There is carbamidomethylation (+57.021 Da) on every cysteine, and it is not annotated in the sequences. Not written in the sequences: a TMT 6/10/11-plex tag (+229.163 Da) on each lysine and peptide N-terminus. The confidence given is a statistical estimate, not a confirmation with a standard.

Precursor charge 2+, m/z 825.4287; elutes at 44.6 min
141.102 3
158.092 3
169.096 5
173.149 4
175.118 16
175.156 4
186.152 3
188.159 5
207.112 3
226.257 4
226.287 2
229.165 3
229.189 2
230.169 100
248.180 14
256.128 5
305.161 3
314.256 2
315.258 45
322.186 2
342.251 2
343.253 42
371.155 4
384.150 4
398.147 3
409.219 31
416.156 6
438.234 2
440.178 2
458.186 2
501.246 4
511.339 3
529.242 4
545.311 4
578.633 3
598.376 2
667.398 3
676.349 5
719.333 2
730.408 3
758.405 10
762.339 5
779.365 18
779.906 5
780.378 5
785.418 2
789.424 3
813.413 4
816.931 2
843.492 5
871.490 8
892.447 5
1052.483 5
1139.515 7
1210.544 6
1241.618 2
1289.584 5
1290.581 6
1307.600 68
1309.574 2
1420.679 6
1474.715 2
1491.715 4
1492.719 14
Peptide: LPASCLPASDSFR - 99%
Modifications: only the fixed ones; Elemental formula: C69[13C]4H117N18[15N]O22S; Precursor mass error: -1.1 ppm; Explained intensity: 77%; Backbone bonds with an ion: 9 of 12; From protein: WD repeat-containing protein 7 (WDR7, Q9Y4E6); Location: 285-297; Order not fixed by the main ion series: P7-D10
Interpreted peaks: int PA-CO 141.102; y1-NH3 158.092; int PA 169.096; y1 175.118; cleaved tag 230.169; int PAS 256.128; y2-NH3 305.161; a1 315.258; y2 322.186; b1 343.253; int PASD 371.155; y3 409.219; int PASC 416.156; int PASDS 458.186; b3 511.339; int PASCL 529.242; b4 598.376; a5 730.408; b5 758.405; y7-NH3 762.339; y7 779.365; a6 843.492; b6 871.490; y8 892.447; y9 1052.483; y10 1139.515; y11 1210.544; b10 1241.618; y12-H2O 1289.584; y12-NH3 1290.581; y12 1307.600

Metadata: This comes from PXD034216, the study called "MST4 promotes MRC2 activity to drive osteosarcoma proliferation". organism=Homo sapiens. Experimental condition: strain: SaOS-2; material: osteosarcoma cells; tmt mix: MST4 overexpression and empty vector control, three replicates each. Proteins were digested with trypsin. The instrument in this experiment was Orbitrap Fusion; ions were fragmented by HCD.